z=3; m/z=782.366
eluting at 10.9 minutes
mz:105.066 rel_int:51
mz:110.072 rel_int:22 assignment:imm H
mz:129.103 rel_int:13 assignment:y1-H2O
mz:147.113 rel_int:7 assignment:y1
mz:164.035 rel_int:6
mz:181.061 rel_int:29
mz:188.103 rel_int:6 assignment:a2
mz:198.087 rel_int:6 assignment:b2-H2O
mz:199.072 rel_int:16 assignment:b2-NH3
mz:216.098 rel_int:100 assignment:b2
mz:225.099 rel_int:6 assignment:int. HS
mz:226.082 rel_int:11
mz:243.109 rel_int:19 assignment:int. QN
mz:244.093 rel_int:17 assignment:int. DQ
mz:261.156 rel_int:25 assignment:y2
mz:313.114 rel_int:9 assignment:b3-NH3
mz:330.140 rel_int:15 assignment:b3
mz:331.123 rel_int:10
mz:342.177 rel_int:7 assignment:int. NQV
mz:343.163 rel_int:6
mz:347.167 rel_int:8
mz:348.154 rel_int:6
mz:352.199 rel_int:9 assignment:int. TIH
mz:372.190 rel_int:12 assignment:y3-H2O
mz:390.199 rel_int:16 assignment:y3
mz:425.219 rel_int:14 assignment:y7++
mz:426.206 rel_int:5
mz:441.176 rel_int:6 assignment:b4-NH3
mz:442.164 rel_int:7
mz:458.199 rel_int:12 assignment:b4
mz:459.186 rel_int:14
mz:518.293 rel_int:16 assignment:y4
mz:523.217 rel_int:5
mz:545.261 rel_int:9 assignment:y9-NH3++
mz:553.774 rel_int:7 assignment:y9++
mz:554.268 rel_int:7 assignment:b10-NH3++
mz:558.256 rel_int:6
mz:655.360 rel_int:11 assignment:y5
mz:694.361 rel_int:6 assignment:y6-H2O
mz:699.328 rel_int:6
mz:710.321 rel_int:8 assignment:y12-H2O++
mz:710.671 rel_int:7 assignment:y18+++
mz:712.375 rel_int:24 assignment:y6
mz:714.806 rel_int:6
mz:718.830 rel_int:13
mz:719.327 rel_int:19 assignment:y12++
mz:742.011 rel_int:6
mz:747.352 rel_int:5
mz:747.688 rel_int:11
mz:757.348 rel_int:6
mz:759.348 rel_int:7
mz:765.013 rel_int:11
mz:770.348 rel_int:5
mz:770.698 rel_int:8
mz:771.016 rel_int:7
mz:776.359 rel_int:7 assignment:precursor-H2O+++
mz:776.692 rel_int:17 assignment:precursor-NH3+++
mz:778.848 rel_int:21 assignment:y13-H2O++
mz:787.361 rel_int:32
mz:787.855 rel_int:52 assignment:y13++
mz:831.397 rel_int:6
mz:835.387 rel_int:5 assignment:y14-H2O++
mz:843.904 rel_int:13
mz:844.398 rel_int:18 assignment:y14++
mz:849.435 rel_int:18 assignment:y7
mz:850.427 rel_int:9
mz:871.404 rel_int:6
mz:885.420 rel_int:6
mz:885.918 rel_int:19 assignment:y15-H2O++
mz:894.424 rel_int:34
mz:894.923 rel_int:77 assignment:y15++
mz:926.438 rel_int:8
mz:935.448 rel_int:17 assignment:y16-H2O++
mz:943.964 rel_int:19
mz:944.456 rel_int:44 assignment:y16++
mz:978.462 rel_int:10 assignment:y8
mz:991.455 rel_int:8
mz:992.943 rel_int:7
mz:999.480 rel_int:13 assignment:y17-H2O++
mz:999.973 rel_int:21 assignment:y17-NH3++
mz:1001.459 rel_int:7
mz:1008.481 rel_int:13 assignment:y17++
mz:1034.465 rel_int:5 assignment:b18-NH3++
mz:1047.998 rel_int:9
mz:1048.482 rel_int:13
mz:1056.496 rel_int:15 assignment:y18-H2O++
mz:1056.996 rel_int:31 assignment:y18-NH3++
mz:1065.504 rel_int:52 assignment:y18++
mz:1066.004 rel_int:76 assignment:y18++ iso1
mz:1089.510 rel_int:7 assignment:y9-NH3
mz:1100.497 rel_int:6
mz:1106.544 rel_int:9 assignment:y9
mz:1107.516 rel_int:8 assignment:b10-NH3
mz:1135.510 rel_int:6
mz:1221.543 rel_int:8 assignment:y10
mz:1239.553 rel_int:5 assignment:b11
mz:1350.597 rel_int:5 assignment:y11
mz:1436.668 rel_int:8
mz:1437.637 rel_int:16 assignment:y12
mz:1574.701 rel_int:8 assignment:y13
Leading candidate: SQNQVTIHSQ[Deamidated]DQEHGHKENK (65%); or SQNQ[Deamidated]VTIHSQDQEHGHKENK (20%); or SQNQVTIHSQDQ[Deamidated]EHGHKENK (10%)
Protein match: Semenogelin-2 (SEMG2, Q02383); Species: Homo sapiens

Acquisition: This one is from Homo sapiens. Experimental condition: material: sperm; extract: acid-extracted protamines, gel bands of protamine 1 and 2. The digesting enzyme was trypsin. Recorded on Orbitrap Fusion Lumos.